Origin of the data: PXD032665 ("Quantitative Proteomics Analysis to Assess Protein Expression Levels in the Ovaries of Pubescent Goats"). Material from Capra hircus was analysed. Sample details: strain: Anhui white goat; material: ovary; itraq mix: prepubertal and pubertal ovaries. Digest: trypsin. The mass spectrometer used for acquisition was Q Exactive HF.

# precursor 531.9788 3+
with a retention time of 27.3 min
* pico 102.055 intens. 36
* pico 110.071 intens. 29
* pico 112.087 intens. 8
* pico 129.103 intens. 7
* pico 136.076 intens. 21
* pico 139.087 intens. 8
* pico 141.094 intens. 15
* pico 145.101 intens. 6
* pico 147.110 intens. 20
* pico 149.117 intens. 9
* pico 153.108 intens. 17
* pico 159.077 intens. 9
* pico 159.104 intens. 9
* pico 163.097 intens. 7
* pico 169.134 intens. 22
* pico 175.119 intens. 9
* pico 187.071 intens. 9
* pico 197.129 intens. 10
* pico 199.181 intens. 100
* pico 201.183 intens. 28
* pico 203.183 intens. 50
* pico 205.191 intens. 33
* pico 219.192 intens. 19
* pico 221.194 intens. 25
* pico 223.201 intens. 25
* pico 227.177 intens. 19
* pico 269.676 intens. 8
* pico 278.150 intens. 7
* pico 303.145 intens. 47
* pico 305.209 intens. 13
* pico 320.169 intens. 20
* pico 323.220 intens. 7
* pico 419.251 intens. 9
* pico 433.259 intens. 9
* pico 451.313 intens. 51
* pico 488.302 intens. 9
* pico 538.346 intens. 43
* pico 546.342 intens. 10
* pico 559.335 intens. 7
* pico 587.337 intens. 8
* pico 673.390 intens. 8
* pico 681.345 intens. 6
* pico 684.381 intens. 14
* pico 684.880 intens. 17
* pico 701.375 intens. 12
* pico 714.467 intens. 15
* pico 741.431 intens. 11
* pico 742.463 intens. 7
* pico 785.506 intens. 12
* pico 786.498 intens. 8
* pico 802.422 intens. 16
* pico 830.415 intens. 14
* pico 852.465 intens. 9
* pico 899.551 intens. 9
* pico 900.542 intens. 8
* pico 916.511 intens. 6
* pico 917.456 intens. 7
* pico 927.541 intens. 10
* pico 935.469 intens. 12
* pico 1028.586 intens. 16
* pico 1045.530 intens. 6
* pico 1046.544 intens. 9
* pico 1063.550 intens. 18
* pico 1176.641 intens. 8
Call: IIYRPVAGGESK[iTRAQ8plex]
Confidence in the match: 0.99
Monoisotopic mass: 1592.9193 Da
Mass error: -3.0 ppm
Share of listed intensity explained: 35%
Protein: Collagen type XII alpha 1 chain (COL12A1, A0A452F8J7)
Organism: Capra hircus
Measured neutral mass: 1592.915 Da
Order not fixed by the main ion series: Y3-R4, P5-V6, A7-G9
Fragment ions: 199.18 (a2); 451.31 (y1); 538.35 (y2); 102.06 (immonium E); 136.08 (immonium Y); 227.18 (b2); 684.88 (y10 2+ M+1); 714.47 (a6); 684.38 (y10 2+); 927.54 (b9); 546.34 (b4); 852.47 (y6); 112.09 (immonium R-NH3); 269.68 (y2 2+); 742.46 (b6)